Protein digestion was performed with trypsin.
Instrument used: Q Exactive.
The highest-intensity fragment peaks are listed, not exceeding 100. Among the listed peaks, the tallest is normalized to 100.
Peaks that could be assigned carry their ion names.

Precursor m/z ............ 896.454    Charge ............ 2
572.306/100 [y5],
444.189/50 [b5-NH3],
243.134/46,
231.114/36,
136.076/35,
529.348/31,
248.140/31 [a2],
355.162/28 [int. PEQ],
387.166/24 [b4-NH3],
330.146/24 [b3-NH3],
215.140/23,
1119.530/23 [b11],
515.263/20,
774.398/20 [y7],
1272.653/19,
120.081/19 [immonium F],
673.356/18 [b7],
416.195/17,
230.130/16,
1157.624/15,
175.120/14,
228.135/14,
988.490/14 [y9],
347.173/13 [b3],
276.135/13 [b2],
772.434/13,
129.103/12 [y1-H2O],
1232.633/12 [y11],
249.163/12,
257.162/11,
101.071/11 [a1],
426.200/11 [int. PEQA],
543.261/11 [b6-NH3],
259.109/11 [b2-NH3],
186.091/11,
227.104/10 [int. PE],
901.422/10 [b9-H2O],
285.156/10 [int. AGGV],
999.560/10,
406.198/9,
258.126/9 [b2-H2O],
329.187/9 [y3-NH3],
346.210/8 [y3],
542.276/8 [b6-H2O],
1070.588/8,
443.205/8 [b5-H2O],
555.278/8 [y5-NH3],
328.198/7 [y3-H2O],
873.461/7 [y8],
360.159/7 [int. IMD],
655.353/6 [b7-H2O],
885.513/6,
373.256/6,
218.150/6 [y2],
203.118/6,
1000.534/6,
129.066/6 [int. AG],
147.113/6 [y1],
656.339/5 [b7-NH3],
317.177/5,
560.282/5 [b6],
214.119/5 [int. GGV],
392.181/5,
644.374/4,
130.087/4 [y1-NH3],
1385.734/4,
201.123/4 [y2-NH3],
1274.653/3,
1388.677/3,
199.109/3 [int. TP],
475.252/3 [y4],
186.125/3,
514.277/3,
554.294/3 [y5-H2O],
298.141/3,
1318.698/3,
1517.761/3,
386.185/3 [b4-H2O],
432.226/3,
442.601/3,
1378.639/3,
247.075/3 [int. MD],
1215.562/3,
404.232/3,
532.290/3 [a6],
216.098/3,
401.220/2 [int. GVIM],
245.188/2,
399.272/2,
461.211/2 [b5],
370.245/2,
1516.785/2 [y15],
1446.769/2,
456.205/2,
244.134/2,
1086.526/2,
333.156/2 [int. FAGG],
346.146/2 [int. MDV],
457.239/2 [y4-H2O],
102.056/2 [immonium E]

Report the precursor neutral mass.
Subtract 1.00728 from the m/z and multiply the result by 2: 1790.893 Da.

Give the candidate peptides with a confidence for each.
QFAGGVIMDVTTPEQAK, 99%

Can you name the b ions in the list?
b2, b3, b5, b6, b7 and b11.